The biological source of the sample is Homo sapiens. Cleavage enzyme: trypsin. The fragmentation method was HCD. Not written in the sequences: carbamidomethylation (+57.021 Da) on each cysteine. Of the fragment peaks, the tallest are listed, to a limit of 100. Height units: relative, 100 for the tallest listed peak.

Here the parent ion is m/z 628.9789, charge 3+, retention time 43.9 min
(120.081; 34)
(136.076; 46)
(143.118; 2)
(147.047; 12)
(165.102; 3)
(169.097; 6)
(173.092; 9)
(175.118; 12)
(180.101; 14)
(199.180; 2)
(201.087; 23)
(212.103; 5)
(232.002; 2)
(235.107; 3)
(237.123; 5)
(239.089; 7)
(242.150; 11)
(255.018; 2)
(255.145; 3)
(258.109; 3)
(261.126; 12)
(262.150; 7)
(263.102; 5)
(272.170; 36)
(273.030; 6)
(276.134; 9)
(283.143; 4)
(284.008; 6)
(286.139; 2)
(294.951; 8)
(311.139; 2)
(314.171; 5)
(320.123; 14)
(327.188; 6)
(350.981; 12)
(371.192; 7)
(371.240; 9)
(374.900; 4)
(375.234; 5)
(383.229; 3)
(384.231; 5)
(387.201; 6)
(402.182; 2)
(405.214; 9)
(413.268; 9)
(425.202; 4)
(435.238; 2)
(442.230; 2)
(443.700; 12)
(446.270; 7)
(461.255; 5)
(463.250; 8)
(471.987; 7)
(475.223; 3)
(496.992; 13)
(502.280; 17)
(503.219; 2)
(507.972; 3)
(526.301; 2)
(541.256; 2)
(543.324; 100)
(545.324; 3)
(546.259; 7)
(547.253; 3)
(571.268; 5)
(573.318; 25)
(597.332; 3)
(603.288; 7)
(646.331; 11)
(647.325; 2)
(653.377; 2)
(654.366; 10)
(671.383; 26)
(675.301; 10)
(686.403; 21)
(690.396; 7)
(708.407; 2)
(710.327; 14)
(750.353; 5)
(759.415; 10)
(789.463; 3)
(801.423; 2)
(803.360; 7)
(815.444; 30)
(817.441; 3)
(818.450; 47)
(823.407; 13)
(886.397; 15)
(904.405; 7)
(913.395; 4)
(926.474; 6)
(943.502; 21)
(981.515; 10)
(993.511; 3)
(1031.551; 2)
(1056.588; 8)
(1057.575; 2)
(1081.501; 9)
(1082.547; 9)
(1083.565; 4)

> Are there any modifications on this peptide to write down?
Yes. Modification list: oxidation on M2.

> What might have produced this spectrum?
LM(ox)VDAEQTYFQPAISR - 0.99

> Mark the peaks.
175.118 [y1], 262.150 [y2], 375.234 [y3], 446.270 [y4], 543.324 [y5], 671.383 [y6], 818.450 [y7], 981.515 [y8], 261.126 [b2], 475.223 [b4], 546.259 [b5], 675.301 [b6], 803.360 [b7], 904.405 [b8], 526.301 [y5-NH3], 653.377 [y6-H2O], 327.188 [y6-H2O²⁺], 801.423 [y7-NH3], 886.397 [b8-H2O], 169.097 [internal-PA], 173.092 [internal-AE-CO], 201.087 [internal-AE], 258.109 [internal-EQ], 276.134 [internal-FQ], 283.143 [internal-YF-CO], 286.139 [internal-VDA], 311.139 [internal-YF], 120.081 [imm(F)], 136.076 [imm(Y)]

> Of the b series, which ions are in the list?
b2, b4, b5, b6, b7 and b8.

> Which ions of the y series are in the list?
y1, y2, y3, y4, y5, y6, y7 and y8.